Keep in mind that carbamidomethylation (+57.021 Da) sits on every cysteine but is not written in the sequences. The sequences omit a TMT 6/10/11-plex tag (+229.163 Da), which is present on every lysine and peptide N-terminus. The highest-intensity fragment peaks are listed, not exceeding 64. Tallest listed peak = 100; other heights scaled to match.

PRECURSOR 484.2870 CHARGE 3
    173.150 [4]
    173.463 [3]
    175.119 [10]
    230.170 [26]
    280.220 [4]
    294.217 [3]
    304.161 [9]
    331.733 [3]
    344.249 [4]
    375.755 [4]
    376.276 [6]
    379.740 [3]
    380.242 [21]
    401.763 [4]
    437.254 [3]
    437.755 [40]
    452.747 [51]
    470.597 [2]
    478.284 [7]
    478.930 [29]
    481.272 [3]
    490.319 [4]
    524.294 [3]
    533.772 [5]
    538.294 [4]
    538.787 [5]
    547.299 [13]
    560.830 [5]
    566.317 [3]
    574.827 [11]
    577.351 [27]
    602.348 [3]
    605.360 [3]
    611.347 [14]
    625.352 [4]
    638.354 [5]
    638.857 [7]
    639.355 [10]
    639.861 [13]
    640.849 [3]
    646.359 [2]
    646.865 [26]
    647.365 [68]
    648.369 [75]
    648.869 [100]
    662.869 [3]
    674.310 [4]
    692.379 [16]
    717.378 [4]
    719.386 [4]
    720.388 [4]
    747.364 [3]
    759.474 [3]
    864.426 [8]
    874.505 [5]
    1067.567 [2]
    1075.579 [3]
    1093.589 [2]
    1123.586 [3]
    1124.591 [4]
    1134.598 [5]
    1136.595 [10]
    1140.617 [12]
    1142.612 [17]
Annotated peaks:
m/z 376.276: y1 +K
m/z 490.319: y2 +N
m/z 577.351: y3 +S
m/z 692.379: y4 +D
m/z 864.426: y6 +GD
m/z 294.217: b1²⁺ +K
m/z 759.474: b3 +GD
m/z 380.242: b3²⁺
m/z 874.505: b4 +D
m/z 437.755: b4²⁺
m/z 481.272: b5²⁺ +S
m/z 1075.579: b6 +N
m/z 538.294: b6²⁺
m/z 478.284: precursor-H2O³⁺
m/z 230.170: tag ion
Rank 1: KGDDSNK, 0.99
Formula: C53[13C]12H110N13[15N]3O20
Theoretical neutral mass: 1449.8396 Da
Precursor error: -0.3 ppm
Matched intensity: 23%
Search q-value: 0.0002
Protein's organism: Chaetomium thermophilum
Order not fixed by the main ion series: G2-D3

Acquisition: Taxonomy: Thermochaetoides thermophila. Experimental condition: strain: CGMCC 3.17990; material: mycelium; medium: CCM medium; time: 3 days growth; temperature: 30, 50 and 55 °C mixed in one TMT set; fraction: 15. Proteins were digested with trypsin. Mass spectrometer Q Exactive Plus, fragmentation HCD.